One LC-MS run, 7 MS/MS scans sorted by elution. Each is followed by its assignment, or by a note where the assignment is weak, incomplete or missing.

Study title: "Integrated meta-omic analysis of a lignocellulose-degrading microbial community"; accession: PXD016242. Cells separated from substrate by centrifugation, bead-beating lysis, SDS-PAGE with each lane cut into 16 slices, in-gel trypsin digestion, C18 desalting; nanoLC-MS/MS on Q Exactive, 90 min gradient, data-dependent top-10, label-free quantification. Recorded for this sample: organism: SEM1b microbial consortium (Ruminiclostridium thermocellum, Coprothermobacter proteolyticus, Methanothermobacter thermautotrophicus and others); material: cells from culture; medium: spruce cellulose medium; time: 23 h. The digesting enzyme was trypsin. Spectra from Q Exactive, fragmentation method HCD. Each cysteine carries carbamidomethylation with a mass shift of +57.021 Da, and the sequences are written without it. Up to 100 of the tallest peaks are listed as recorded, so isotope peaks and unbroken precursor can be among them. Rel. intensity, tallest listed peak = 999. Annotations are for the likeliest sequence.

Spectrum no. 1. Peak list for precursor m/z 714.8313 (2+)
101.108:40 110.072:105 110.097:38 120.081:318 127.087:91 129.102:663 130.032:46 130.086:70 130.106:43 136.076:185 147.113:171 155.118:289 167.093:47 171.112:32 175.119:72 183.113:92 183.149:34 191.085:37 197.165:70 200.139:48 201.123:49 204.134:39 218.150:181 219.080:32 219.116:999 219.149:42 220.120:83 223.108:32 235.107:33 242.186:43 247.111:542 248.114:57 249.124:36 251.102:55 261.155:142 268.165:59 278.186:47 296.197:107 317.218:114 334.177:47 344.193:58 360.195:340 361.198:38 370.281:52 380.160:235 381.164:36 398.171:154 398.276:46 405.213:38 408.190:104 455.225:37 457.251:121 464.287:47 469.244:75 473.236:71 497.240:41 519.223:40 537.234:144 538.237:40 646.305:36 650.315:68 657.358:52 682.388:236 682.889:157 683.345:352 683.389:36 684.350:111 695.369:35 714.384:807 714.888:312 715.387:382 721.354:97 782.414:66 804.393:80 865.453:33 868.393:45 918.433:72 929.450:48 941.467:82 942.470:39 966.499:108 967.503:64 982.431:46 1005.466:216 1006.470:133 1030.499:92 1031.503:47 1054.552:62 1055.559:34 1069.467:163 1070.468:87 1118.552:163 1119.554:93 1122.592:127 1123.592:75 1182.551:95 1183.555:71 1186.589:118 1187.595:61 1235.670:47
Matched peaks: y1 +K at 147.11; y2 +G at 204.13; y3 +G at 261.16; y8 at 868.39; y9 +N at 982.43; y10 +S at 1069.47; y11 +L at 1182.55; b2 +M[Oxidation]V at 247.11; b3 +L at 360.20; y1-H2O at 129.10; y1-NH3 at 130.09; b2-CH4SO at 183.11; b3-CH4SO at 296.20; a2 at 219.12; imm. K at 101.11; y1-H2O 13C at 130.11; a2 13C at 220.12; b2 13C at 248.11; b3 13C at 361.20; y10 13C at 1070.47; y11 13C at 1183.56
Possible identities:
1. M[Oxidation]VLSNM[Dioxidation]AIEMGGK 45%
2. M[Oxidation]VLSNMAIEM[Dioxidation]GGK 45%

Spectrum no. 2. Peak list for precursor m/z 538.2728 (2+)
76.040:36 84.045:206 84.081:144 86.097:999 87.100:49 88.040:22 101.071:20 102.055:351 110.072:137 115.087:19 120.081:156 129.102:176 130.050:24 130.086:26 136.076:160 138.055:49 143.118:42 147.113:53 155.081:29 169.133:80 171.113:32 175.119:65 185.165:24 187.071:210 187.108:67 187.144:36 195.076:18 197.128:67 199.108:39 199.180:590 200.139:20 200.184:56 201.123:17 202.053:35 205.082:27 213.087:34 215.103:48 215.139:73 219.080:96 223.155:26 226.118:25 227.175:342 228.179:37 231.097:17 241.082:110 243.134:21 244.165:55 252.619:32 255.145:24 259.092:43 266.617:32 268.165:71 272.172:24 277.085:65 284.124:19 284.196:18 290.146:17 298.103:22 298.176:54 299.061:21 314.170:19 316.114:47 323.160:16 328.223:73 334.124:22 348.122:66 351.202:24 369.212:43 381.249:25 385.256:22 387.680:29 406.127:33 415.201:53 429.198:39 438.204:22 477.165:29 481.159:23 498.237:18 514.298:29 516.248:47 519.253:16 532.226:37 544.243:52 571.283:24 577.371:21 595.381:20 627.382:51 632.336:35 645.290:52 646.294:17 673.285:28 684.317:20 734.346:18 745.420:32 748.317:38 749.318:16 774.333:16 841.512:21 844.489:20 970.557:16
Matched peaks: y1 +G at 76.04; y2 +E at 205.08; y3 +E at 334.12; y4 +M[Oxidation] at 481.16; y7 +PVA at 748.32; b2 +LI at 227.18; b3 +T at 328.22; b6 +PVA at 595.38; y2-H2O at 187.07; y3-H2O at 316.11; y7-CH4SO at 684.32; b6-H2O at 577.37; a2 at 199.18; PVA internal at 268.17; TPV internal at 298.18; AM[Oxidation]E internal at 348.12; TPVA internal at 369.21; M[Oxidation]EE internal at 406.13; PVAM[Oxidation] internal at 415.20; AM[Oxidation]EE internal at 477.17; PVAM[Oxidation]E internal at 544.24; PVAM[Oxidation]EE internal at 673.29; imm. E-H2O at 84.05; imm. L/I at 86.10; imm. E at 102.06; imm. L/I 13C at 87.10; a2 13C at 200.18; b2 13C at 228.18; y7 13C at 749.32
Possible identities:
1. LITPVAM[Oxidation]EEG 99%

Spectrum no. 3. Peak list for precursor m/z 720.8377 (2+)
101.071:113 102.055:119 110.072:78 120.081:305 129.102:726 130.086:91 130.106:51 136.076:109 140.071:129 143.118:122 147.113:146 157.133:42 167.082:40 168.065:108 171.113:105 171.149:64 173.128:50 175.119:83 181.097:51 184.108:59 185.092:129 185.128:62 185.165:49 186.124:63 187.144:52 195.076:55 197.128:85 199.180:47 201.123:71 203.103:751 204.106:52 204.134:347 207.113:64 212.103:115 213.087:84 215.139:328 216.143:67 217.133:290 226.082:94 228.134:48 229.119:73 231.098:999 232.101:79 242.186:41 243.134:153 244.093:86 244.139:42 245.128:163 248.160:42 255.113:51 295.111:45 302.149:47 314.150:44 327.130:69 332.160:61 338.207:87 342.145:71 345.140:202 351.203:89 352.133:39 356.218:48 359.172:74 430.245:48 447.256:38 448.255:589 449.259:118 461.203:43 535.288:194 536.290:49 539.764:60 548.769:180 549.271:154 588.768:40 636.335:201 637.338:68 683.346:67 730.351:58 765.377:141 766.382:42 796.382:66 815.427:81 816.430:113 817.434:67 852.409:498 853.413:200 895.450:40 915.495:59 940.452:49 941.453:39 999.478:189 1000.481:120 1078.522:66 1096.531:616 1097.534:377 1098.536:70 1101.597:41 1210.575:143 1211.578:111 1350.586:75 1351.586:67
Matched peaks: nothing assigned
Possible identities: no confident match

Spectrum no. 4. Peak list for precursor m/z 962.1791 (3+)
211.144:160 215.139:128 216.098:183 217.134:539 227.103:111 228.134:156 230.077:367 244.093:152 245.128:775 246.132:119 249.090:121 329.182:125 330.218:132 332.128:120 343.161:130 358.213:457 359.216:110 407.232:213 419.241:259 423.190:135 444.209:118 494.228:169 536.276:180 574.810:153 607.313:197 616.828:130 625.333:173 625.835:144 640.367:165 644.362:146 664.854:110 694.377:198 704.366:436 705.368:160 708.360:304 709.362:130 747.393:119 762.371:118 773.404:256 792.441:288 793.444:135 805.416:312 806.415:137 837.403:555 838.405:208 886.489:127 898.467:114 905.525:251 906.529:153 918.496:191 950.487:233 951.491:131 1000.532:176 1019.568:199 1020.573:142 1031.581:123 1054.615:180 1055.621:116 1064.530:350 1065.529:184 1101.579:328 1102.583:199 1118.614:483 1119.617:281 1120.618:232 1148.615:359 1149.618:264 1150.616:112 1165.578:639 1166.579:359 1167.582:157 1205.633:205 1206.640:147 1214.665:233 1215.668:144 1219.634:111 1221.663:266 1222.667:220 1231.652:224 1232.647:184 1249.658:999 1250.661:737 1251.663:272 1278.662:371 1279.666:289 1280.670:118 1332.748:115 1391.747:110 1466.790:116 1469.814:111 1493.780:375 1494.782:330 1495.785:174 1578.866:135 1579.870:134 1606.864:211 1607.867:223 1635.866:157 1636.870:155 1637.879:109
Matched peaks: nothing assigned
Possible identities: no reliable match

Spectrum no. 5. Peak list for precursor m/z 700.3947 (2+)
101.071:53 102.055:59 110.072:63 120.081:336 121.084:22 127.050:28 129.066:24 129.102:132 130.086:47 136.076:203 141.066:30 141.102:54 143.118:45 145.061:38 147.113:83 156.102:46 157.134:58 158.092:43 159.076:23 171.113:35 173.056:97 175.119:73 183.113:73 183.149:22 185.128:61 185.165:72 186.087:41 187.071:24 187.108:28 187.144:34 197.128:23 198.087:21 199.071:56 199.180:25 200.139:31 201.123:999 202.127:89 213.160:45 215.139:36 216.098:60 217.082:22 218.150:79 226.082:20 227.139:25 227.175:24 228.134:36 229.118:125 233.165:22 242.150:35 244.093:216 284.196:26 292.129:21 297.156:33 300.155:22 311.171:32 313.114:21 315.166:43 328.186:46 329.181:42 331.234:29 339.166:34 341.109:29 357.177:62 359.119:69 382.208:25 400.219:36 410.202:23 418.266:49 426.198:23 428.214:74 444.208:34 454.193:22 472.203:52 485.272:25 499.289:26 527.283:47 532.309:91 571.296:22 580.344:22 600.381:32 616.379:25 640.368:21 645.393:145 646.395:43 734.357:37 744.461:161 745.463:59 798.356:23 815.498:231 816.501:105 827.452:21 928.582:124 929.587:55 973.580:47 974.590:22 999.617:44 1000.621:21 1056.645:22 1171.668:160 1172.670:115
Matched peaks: y1 +K at 147.11; y2 +A at 218.15; y3 +I at 331.23; y4 +S at 418.27; y5 +N at 532.31; y6 +L at 645.39; y7 +V at 744.46; y8 +A at 815.50; y9 +L at 928.58; y10 +A at 999.62; y11 +G at 1056.65; y12 +N[Deamidated] at 1171.67; b2 +DI at 229.12; b5 +N[Deamidated]GA at 472.20; y1-H2O at 129.10; y1-NH3 at 130.09; y2-H2O at 200.14; b5-H2O at 454.19; a2 at 201.12; a5 at 444.21; GA-CO internal at 101.07; GA internal at 129.07; AV-CO internal at 143.12; N[Deamidated]G-CO internal at 145.06; AL-CO internal at 157.13; AV internal at 171.11; N[Deamidated]G internal at 173.06; AL internal at 185.13; VL-CO internal at 185.17; VL internal at 213.16; LN internal at 228.13; GAL internal at 242.15; N[Deamidated]GA internal at 244.09; LAV internal at 284.20; LNS-H2O internal at 297.16; LNS internal at 315.17; IN[Deamidated]GA internal at 357.18; a2 13C at 202.13; y6 13C at 646.40; y7 13C at 745.46; y8 13C at 816.50; y9 13C at 929.59; y10 13C at 1000.62; y12 13C at 1172.67
Possible identities:
1. DIN[Deamidated]GALAVLNSIAK 99%

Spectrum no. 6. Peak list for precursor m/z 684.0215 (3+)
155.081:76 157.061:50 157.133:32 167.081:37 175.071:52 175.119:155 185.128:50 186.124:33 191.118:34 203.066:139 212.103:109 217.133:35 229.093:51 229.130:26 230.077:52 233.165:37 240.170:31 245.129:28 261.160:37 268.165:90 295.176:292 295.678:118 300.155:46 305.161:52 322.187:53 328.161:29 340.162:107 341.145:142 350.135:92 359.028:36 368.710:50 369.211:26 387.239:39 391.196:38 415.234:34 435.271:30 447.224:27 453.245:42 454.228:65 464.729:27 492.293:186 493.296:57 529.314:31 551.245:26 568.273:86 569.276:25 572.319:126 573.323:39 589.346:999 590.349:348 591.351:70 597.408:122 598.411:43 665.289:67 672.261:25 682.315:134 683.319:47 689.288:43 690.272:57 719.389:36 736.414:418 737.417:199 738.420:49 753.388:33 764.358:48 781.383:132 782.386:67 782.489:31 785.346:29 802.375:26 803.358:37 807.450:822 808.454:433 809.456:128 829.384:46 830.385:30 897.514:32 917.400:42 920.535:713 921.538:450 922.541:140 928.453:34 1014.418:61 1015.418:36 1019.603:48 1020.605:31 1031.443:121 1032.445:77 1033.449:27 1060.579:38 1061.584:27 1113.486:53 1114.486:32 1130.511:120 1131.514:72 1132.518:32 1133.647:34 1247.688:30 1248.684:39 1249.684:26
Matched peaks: y1 +R at 175.12; y2 +F at 322.19; y3 +I at 435.27; y4 +G at 492.29; y5 +P at 589.35; y5 2+ at 295.18; y6 +F at 736.41; y6 2+ at 368.71; y7 +A at 807.45; y8 +L at 920.54; y9 +V at 1019.60; y10 +N at 1133.65; y11 +N at 1247.69; b2 +SD at 203.07; b3 +F at 350.14; b6 +PNQ[Deamidated] at 690.27; b7 +I at 803.36; b8 +N at 917.40; b9 +N at 1031.44; b10 +V at 1130.51; y2-NH3 at 305.16; y5-NH3 at 572.32; y6-NH3 at 719.39; b6-H2O at 672.26; b7-H2O at 785.35; b9-NH3 at 1014.42; b10-NH3 at 1113.49; a2 at 175.07; PG internal at 155.08; LA-CO internal at 157.13; LA internal at 185.13; PN internal at 212.10; FP-CO internal at 217.13; NN internal at 229.09; IF-CO internal at 233.17; FP internal at 245.13; IF internal at 261.16; PGI internal at 268.17; NNV internal at 328.16; PNQ[Deamidated] internal at 341.15; FPGI internal at 415.23; PNQ[Deamidated]I internal at 454.23; PNQ[Deamidated]IN internal at 568.27; PNQ[Deamidated]INN internal at 682.32; y5 2+ 13C at 295.68; y6 2+ 13C at 369.21; y4 13C at 493.30; PNQ[Deamidated]IN internal 13C at 569.28; y5-NH3 13C at 573.32; y5 13C at 590.35; y5 13C2 at 591.35; PNQ[Deamidated]INN internal 13C at 683.32; y6 13C at 737.42; y6 13C2 at 738.42; y7 13C at 808.45; y7 13C2 at 809.46; y8 13C at 921.54; y8 13C2 at 922.54; b9-NH3 13C at 1015.42; y9 13C at 1020.61; b9 13C at 1032.45; b9 13C2 at 1033.45; b10-NH3 13C at 1114.49; b10 13C at 1131.51; b10 13C2 at 1132.52; y11 13C at 1248.68; y11 13C2 at 1249.68
Possible identities:
1. SDFPNQ[Deamidated]INNVLAFPGIFR 50%
2. SDFPN[Deamidated]QINNVLAFPGIFR 40%
3. SDFPNQIN[Deamidated]NVLAFPGIFR 5%

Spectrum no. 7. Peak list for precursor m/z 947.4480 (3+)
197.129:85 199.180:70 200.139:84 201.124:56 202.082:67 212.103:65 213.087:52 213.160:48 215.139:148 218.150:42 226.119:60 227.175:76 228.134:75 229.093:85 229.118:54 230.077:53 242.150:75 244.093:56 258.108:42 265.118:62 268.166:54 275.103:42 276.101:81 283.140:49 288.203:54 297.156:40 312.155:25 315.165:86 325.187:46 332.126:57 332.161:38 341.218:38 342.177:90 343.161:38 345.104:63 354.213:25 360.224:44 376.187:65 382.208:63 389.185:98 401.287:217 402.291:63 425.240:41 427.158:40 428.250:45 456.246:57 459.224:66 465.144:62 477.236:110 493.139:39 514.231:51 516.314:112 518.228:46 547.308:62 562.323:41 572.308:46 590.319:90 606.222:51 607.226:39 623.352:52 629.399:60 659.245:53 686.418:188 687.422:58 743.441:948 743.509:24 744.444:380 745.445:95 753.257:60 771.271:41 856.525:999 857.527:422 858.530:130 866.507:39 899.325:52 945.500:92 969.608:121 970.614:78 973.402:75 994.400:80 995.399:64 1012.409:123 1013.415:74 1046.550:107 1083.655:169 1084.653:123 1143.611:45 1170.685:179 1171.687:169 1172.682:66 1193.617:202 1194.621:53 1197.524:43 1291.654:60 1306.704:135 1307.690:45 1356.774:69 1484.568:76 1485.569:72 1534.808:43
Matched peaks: y2 +IR at 288.20; y3 +L at 401.29; y4 +D at 516.31; y5 +I at 629.40; y6 +G at 686.42; y7 +G at 743.44; y8 +L at 856.53; y9 +I at 969.61; y10 +N at 1083.66; y11 +S at 1170.69; y12 +W at 1356.77; b7 at 899.33; b8 +L at 1012.41; b13 at 1484.57; b2-H2O at 275.10; b3-H2O at 332.13; b8-H2O at 994.40; a2 at 265.12; IL-CO internal at 199.18; NI-CO internal at 200.14; ID-CO internal at 201.12; SN internal at 202.08; IL internal at 227.18; NI internal at 228.13; ID internal at 229.12; GGD internal at 230.08; DQ internal at 244.09; SNI-H2O internal at 297.16; SNI internal at 315.17; NIL internal at 341.22; LGGD internal at 343.16; GGDD internal at 345.10; SNIL internal at 428.25; y3 13C at 402.29; y6 13C at 687.42; y7 13C at 744.44; y7 13C2 at 745.45; y8 13C at 857.53; y8 13C2 at 858.53; y9 13C at 970.61; b8-H2O 13C at 995.40; b8 13C at 1013.42; y10 13C at 1084.65; y11 13C at 1171.69; y11 13C2 at 1172.68; b13 13C at 1485.57
Possible identities:
1. EYGCIM[Oxidation]Q[Deamidated]LGGDDQWSNILGGIDLIR 40%